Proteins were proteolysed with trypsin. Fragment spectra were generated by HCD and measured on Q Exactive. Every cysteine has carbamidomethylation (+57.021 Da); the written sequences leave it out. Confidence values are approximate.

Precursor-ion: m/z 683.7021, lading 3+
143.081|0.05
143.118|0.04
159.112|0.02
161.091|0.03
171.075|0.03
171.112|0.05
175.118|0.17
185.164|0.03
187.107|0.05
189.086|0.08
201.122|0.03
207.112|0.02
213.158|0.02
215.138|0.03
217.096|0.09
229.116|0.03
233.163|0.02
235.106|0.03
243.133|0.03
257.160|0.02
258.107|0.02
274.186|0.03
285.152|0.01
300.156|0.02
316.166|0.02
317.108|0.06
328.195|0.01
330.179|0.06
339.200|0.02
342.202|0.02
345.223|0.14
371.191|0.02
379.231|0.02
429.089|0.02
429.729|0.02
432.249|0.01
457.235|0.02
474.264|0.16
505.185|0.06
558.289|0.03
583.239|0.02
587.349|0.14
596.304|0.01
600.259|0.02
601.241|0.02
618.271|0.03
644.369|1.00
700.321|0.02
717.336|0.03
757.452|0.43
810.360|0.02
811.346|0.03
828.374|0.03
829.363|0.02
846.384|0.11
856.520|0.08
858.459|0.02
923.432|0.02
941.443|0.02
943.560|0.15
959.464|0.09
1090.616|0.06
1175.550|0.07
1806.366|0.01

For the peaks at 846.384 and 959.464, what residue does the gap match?
A difference of 113.080 is observed; it matches leucine or isoleucine (L/I), residue mass 113.084.

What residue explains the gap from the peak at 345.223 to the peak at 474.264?
The gap is 129.041, which matches glutamate (E), residue mass 129.043.

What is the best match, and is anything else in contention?
  STSNDIVEIFSVLGIEAVR | 99%

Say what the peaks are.
y1 = 175.118, y2 = 274.186, y3 = 345.223, y4 = 474.264, y5 = 587.349, y6 = 644.369, y7 = 757.452, y7++ = 379.231, y8 = 856.520, y9 = 943.560, y10 = 1090.616, b2 = 189.086, b5 = 505.185, b6 = 618.271, b7 = 717.336, b8 = 846.384, b9 = 959.464, y2-NH3 = 257.160, y3-NH3 = 328.195, y4-NH3 = 457.235, b2-H2O = 171.075, b3-H2O = 258.107, b6-H2O = 600.259, b6-NH3 = 601.241, b8-H2O = 828.374, b11-H2O = 1175.550, a2 = 161.091, internal LG-CO = 143.118, internal SV-CO = 159.112, internal LG = 171.112, internal IV-CO = 185.164, internal SV = 187.107, internal DI-CO = 201.122, internal FS-CO = 207.112, internal IV = 213.158, internal EI-CO = 215.138, internal FS-H2O = 217.096, internal DI = 229.116, internal FS = 235.106, internal EI = 243.133, internal GIE = 300.156, internal SND = 317.108, internal IVE = 342.202, internal GIEA = 371.191

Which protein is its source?
DNA-directed RNA polymerase subunit (TRIADDRAFT_49721, B3RM26, Trichoplax adhaerens), residues 1336 to 1354.